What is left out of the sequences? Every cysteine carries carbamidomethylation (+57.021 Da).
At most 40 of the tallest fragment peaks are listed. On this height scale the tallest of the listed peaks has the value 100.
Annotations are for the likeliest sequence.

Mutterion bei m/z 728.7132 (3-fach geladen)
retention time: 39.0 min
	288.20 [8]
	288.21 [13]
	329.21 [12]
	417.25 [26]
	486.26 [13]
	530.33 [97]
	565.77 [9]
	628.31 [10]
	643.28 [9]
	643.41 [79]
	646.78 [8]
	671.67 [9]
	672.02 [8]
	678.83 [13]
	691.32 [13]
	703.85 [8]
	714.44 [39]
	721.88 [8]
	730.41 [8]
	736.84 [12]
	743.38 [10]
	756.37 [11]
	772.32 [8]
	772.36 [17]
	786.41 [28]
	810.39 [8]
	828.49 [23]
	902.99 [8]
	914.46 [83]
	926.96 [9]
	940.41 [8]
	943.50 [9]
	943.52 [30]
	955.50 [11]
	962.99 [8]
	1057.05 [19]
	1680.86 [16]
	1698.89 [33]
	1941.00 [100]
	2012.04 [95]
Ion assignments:
417.25  y3
530.33  y4
643.41  y5
714.44  y6
828.49  y7
943.52  y8
721.88  y12^2
1698.89  y14
914.46  y15^2
1941.00  y16
2012.04  y17
1057.05  y18^2
486.26  b5
678.83  b12^2
1680.86  y14-H2O
Possible sequences:
#1 ATALEQQRDDIDNALIELR (prob. 99%)
Modifications: none
Chemical formula: C91H154N28O34
Bond coverage: 12 of 18
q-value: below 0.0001
Protein's organism: Caulobacter vibrioides
Observed mass: 2183.118 Da
Residues the ladder does not order: R8-I11, E17-R19

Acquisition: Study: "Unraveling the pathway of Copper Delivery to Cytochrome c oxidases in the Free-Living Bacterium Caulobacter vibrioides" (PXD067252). Taxonomy: Caulobacter vibrioides NA1000. The sample: strain: NA1000; material: whole cells. Protein digestion was performed with trypsin. Instrument = timsTOF Pro.